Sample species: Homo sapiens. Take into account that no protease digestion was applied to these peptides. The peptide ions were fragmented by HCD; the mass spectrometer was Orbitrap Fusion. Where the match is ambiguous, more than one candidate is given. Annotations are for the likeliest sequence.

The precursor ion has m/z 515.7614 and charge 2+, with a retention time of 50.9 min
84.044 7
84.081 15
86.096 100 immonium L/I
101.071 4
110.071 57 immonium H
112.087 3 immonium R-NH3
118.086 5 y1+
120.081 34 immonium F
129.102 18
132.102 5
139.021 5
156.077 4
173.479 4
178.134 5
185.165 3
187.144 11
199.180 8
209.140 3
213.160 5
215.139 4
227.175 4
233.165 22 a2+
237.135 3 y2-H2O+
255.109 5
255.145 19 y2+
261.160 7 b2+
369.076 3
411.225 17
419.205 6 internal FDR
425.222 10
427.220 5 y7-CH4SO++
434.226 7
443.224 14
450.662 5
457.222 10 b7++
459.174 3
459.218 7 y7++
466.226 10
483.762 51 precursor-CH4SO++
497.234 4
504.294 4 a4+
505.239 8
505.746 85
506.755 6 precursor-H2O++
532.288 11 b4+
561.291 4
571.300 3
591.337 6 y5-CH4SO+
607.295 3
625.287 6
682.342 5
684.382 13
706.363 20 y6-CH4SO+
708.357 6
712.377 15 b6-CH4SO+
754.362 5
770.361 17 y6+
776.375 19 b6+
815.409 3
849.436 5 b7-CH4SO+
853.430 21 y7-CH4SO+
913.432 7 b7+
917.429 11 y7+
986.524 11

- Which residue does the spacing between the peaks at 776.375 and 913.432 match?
  Taking the difference yields 137.057, in agreement with histidine (H), residue mass 137.059.

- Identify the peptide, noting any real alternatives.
  LFDRPM(ox)HV
Confidence: very strong

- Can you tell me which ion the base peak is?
  At m/z 86.096: immonium L/I, corresponding to the immonium ion of leucine or isoleucine.